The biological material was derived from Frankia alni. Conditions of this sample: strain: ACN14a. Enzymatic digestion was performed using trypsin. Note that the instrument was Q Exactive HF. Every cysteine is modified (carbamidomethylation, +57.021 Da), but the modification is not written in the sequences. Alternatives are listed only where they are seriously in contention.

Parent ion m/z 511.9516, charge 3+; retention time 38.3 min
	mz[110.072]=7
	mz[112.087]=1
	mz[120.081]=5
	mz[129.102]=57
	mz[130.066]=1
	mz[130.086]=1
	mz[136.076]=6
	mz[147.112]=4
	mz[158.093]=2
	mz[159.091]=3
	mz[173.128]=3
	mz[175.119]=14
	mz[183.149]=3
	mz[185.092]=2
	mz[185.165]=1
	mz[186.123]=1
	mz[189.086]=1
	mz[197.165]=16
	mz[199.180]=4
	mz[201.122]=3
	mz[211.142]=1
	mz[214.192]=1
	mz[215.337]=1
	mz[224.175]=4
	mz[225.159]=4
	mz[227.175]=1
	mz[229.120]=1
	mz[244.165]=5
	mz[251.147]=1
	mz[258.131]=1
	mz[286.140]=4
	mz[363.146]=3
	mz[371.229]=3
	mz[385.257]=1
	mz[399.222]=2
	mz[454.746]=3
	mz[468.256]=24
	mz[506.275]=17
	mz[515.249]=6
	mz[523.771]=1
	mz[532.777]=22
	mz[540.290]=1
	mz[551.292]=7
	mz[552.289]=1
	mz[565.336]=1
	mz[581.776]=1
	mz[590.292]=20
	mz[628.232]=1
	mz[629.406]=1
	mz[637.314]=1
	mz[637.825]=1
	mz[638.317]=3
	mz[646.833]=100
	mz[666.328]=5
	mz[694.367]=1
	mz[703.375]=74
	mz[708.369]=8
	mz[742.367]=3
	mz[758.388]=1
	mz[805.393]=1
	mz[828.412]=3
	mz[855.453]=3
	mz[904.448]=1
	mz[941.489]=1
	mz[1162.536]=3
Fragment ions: imm R-NH3 = 112.087; imm F = 120.081; y1-NH3 = 158.093; y1 = 175.119; internal-IL-CO = 199.180; internal-LD-CO = 201.122; a2 = 214.192; b2-H2O = 224.175; b2-NH3 = 225.159; internal-IL = 227.175; internal-LD = 229.120; y8²⁺ = 468.256; precursor-NH3³⁺ = 506.275; y9-H2O²⁺ = 523.771; y9²⁺ = 532.777; y5 = 551.292; y10-NH3²⁺ = 581.776; y10²⁺ = 590.292; y11-H2O²⁺ = 637.825; y11-NH3²⁺ = 638.317; y11²⁺ = 646.833; y12-H2O²⁺ = 694.367; y12²⁺ = 703.375; y7-NH3 = 805.393
Plausible peptides:
- KILDEIRDGTFAR	0.99
Modified residues: none
Elemental formula: C67H112N20O21
Calculated mass: 1532.8311 Da
Matched intensity: 65%
Bond coverage: 7 of 12
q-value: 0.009
Protein: Ketol-acid reductoisomerase (NADP(+)) (ilvC, Q0RDI8)
Residues: 277-289
Protein's organism: Frankia alni
Neutral mass: 1532.833 Da
Order not shown by the fragments: I6-D8, G9-A12